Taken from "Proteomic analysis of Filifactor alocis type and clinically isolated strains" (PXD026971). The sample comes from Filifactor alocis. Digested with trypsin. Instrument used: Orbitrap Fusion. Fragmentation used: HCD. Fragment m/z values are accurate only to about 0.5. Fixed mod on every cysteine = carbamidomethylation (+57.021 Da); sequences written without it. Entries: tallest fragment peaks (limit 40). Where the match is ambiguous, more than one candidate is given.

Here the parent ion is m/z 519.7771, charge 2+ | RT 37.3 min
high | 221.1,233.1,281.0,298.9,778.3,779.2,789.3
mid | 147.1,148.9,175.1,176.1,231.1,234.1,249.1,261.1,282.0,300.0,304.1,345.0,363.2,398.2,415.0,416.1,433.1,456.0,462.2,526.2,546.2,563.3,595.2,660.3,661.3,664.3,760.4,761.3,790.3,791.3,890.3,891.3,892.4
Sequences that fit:
- FINTTVSEK	99%
Modified residues: none
Formula: C46H75N11O16
Theoretical neutral mass: 1037.5393 Da
Precursor mass error: +0.3 ppm
Share of listed intensity explained: 44%
Cleavages seen: 6 of 8
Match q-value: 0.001
Taxon: Filifactor alocis
Order not shown by the fragments: F1-I2, S7-E8
Assigned peaks: {"y1": 147.1, "a2": 233.1, "b2": 261.1, "y3": 363.2, "y4": 462.2, "y5-17": 546.2, "y5": 563.3, "y6": 664.3, "y7-18": 760.4, "y7-17": 761.3, "y7": 778.3, "y7 M+1": 779.2, "b8": 892.4}